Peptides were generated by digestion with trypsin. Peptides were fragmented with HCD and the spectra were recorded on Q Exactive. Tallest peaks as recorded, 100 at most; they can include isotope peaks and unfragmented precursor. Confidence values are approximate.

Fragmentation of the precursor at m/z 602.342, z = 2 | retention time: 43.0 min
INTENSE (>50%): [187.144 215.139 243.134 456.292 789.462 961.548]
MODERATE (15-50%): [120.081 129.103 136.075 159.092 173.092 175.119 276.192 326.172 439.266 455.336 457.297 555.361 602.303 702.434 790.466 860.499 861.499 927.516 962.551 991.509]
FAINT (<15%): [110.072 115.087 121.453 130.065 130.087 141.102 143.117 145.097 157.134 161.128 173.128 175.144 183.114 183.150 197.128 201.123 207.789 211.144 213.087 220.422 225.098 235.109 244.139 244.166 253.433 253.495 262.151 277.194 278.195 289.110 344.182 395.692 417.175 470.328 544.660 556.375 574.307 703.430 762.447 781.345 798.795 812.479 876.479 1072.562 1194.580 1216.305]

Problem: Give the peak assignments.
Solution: 175.119 y1 +R; 456.292 y4 +PLA; 555.361 y5 +V; 702.434 y6 +F; 789.462 y7 +S; 860.499 y8 +A; 961.548 y9 +T; 243.134 b2 +LE; 344.182 b3 +T; 439.266 y4-17; 326.172 b3-18; 215.139 a2; 145.097 internal TA-28; 173.092 internal TA; 183.150 internal PL-28; 197.128 internal VP; 211.144 internal PL; 235.109 internal SF; 120.081 Imm-F; 244.139 b2+i; 457.297 y4+i; 790.466 y7+i; 861.499 y8+i; 962.551 y9+i

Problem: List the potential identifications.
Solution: LETASFVPLAR, probability 99%

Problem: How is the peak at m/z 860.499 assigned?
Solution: Assignment for m/z 860.499: y8, i.e. the last 8 residues (ASFVPLAR), charge 1+.

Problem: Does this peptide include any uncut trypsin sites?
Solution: No missed sites.

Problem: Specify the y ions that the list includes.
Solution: y1, y4, y5, y6, y7, y8 and y9.

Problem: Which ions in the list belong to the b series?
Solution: b2 and b3.